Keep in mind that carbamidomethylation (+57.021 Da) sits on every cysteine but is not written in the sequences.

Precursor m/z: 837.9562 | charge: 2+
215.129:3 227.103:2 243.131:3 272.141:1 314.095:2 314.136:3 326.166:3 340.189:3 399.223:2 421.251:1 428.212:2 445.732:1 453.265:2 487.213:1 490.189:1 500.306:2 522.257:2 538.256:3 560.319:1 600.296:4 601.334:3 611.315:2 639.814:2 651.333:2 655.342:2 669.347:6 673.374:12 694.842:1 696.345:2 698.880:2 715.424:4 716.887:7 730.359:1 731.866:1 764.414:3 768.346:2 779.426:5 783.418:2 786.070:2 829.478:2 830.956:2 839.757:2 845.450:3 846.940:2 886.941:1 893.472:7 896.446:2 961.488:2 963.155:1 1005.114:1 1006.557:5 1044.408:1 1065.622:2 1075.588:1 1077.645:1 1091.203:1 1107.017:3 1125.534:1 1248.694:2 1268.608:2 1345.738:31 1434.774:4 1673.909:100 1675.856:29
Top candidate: EISPEIINGVDYVVK (0.99)
Elemental formula: C76H123N17O25 | Theoretical neutral mass: 1673.8876 Da | Intensity explained: 30% | Bond coverage: 7 of 14 | From protein: L-threonylcarbamoyladenylate synthase (SAMN05444388_105257, A0A1M5P792) | Residues: 148-162 | Organism: Flavobacterium johnsoniae | Observed mass: 1673.898 Da | Order taken from the database: E1-I2, G9-K15
Matched peaks: [(779.426, "y7"), (893.472, "y8"), (1006.557, "y9"), (560.319, "y10(2+)"), (1248.694, "y11"), (1345.738, "y12"), (673.374, "y12(2+)"), (716.887, "y13(2+)"), (243.131, "b2"), (669.347, "b6"), (538.256, "b5-H2O"), (651.333, "b6-H2O"), (764.414, "b7-H2O"), (314.136, "SPE internal"), (340.189, "PEI internal")]

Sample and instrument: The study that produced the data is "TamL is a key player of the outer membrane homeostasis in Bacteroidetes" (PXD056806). Derived from Flavobacterium johnsoniae. Experimental condition: medium: CYE medium. The proteins were cleaved with trypsin. Instrument of acquisition: timsTOF Pro.